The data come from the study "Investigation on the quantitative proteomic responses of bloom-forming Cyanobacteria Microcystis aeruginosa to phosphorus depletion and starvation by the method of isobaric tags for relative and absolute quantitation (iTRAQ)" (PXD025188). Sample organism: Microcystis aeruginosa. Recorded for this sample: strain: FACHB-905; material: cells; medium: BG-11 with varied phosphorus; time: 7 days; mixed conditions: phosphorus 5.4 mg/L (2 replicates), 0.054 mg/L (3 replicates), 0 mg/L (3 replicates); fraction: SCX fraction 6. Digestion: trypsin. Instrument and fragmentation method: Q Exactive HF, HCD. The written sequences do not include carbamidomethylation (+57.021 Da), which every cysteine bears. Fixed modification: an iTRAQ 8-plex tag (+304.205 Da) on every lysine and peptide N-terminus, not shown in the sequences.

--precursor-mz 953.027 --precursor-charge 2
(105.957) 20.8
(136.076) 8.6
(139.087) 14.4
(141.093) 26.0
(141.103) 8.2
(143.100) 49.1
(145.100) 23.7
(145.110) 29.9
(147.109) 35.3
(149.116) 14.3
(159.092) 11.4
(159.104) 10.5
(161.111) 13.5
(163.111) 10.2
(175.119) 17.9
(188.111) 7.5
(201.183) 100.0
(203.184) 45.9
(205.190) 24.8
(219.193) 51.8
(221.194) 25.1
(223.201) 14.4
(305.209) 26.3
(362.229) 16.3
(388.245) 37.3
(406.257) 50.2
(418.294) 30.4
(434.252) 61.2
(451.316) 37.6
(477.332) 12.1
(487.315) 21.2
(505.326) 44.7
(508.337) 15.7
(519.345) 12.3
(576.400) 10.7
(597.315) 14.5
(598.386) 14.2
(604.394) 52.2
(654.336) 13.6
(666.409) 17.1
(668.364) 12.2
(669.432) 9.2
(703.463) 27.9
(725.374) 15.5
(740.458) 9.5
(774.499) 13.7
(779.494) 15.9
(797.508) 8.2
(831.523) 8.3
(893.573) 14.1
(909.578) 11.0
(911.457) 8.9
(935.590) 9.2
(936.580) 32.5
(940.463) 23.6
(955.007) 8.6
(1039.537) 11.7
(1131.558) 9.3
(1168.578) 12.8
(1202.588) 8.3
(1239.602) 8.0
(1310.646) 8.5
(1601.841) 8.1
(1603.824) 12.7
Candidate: TVVVAGYGWCGK
Confidence: 0.99
Modifications: only the fixed ones; Calculated monoisotopic mass: 1904.0440 Da; Matched intensity: 27%; Backbone bonds with an ion: 9 of 11; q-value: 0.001; Protein match: Adenosylhomocysteinase (ahcY, B0JWW0); Taxon: Microcystis aeruginosa; Stretches of unproven order: Y7-W9
Assigned peaks: immonium Y at 136.08, immonium W at 159.09, intact tag at 305.21, b1 at 406.26, y1 at 451.32, a2 at 477.33, b2-18 at 487.32, b2 at 505.33, y2 at 508.34, a3 at 576.40, b3 at 604.39, y3 at 668.36, b4 at 703.46, b5 at 774.50, b6 at 831.52, y7 at 1131.56, y8 at 1202.59